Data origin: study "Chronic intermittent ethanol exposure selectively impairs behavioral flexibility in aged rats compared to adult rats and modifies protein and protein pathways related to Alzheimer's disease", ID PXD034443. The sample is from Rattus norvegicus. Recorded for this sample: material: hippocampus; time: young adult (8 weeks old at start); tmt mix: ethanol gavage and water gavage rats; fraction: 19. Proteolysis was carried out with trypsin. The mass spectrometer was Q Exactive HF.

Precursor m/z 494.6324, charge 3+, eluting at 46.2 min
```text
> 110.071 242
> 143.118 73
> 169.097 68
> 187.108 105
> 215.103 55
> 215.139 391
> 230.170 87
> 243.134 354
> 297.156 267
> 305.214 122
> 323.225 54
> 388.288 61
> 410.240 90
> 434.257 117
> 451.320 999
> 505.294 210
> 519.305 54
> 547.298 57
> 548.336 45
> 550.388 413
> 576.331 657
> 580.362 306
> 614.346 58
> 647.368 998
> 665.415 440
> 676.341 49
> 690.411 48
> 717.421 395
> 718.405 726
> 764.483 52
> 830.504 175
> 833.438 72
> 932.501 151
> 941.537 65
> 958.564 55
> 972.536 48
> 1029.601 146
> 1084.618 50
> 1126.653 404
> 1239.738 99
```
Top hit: [+304.2071]-EAAAAVDVK[+304.2071]
Probability correct: 99%
Lower-ranked matches: nothing close
Monoisotopic mass: 1480.8746 Da; Precursor error: +0.5 ppm; Share of listed intensity explained: 58%; Order taken from the database: none
What each peak is:
187.108	int. VD-CO
215.103	int. VD
305.214	whole tag
434.257	b1
451.320	y1
505.294	b2
548.336	a3
550.388	y2
576.331	b3
647.368	b4
665.415	y3
690.411	a5
718.405	b5
764.483	y4
932.501	b7